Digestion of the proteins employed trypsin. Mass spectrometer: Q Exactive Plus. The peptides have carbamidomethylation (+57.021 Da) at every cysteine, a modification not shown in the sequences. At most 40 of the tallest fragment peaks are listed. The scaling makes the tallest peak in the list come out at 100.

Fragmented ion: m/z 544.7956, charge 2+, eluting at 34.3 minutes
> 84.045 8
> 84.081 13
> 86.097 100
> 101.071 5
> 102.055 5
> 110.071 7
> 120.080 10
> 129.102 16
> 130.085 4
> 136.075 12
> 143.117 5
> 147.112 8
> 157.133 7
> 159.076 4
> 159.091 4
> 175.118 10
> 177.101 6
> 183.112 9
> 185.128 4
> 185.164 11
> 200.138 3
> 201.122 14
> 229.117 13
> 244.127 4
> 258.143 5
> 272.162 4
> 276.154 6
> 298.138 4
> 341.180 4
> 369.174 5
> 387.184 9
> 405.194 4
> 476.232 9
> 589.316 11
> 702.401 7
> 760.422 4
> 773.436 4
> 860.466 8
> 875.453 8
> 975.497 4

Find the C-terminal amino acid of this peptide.
Lysine, written K.

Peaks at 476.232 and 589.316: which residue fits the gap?
It works out to 113.084, which fits leucine or isoleucine (L/I) (residue mass 113.084).

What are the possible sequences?
LDSAILAEEK - secure, 99%

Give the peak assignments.
- 84.045: imm E-H2O
- 84.081: imm K-NH3
- 86.097: imm L/I
- 102.055: imm E
- 129.102: y(1)-H2O
- 130.085: y(1)-NH3
- 147.112: y(1)
- 157.133: internal AI-CO
- 159.076: internal SA
- 185.128: internal AI
- 201.122: a(2)
- 229.117: b(2)
- 258.143: y(2)-H2O
- 276.154: y(2)
- 298.138: b(3)-H2O
- 369.174: b(4)-H2O
- 387.184: b(4)
- 405.194: y(3)
- 476.232: y(4)
- 589.316: y(5)
- 702.401: y(6)
- 773.436: y(7)
- 860.466: y(8)
- 975.497: y(9)

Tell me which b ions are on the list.
b2 and b4.

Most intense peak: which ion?
The identity of the m/z 86.097 peak is imm L/I: the immonium ion of leucine or isoleucine.

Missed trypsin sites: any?
The peptide contains none.